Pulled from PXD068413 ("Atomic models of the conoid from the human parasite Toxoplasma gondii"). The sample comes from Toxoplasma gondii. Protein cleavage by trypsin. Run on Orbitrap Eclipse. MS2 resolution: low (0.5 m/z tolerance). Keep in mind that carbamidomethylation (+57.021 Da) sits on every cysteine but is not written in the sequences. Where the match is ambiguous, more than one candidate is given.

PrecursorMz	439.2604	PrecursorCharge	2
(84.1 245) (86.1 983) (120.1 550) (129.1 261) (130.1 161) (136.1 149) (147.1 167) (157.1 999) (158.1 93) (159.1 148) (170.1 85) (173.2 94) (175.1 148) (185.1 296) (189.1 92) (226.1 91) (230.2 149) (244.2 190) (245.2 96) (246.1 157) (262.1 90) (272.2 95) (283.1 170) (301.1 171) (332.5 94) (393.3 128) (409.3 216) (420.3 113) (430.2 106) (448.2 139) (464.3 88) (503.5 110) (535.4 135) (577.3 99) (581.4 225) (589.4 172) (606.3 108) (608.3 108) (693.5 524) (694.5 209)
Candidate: ALSAAAFVK
P(correct): 99%
Formula: C41H68N10O11 | Neutral mass: 876.506 Da | Residues the ladder does not order: A1-L2
Identified fragments:
(84.1 245)[none] (86.1 983)[L/I immonium] (120.1 550)[F immonium] (129.1 261)[y_1-H2O] (130.1 161)[none] (136.1 149)[none] (147.1 167)[y_1] (157.1 999)[a_2] (158.1 93)[none] (159.1 148)[none] (170.1 85)[none] (173.2 94)[none] (175.1 148)[none] (185.1 296)[b_2] (189.1 92)[none] (226.1 91)[none] (230.2 149)[none] (244.2 190)[a_3] (245.2 96)[none] (246.1 157)[y_2] (262.1 90)[none] (272.2 95)[b_3] (283.1 170)[none] (301.1 171)[none] (332.5 94)[none] (393.3 128)[y_3] (409.3 216)[none] (420.3 113)[none] (430.2 106)[precursor-H2O²⁺] (448.2 139)[none] (464.3 88)[y_4] (503.5 110)[none] (535.4 135)[y_5] (577.3 99)[none] (581.4 225)[none] (589.4 172)[none] (606.3 108)[y_6] (608.3 108)[none] (693.5 524)[y_7] (694.5 209)[y_7 iso1]